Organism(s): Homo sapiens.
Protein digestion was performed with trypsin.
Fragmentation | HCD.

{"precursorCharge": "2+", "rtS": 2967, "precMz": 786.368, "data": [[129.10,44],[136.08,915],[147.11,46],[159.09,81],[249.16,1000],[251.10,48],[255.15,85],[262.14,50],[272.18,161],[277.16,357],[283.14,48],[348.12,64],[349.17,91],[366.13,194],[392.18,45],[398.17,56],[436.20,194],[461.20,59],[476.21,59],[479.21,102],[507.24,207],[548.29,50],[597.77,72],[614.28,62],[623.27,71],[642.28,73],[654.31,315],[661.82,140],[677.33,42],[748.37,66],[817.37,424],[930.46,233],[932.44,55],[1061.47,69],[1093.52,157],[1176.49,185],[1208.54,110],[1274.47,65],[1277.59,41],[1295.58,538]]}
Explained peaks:
m/z 147.11: y1+ +K
m/z 262.14: y2+ +N[+0.9840]
m/z 349.17: y3+ +S
m/z 436.20: y4+ +S
m/z 507.24: y5+ +A
m/z 654.31: y6+ +F
m/z 817.37: y7+ +Y
m/z 930.46: y8+ +L
m/z 1093.52: y9+ +Y
m/z 1208.54: y10+ +D
m/z 1295.58: y11+ +S
m/z 277.16: b2+ +LY
m/z 479.21: b4+ +SD
m/z 642.28: b5+ +Y
m/z 129.10: y1-H2O+
m/z 461.20: b4-H2O+
m/z 249.16: a2+
m/z 614.28: a5+
m/z 251.10: internal YS
m/z 348.12: internal YSD-H2O
m/z 366.13: internal YSD
m/z 392.18: internal DYL
m/z 136.08: Imm-Y
ID: LYSDYLYFASSN[+0.9840]K
Est. probability: 0.99
Alternatives: nothing close
Share of listed intensity explained: 80%; Protein match: Carbohydrate sulfotransferase 15 (CHST15, Q7LFX5); Residues: 398-410; Measured neutral mass: 1570.721 Da; Stretches of unproven order: L1-Y2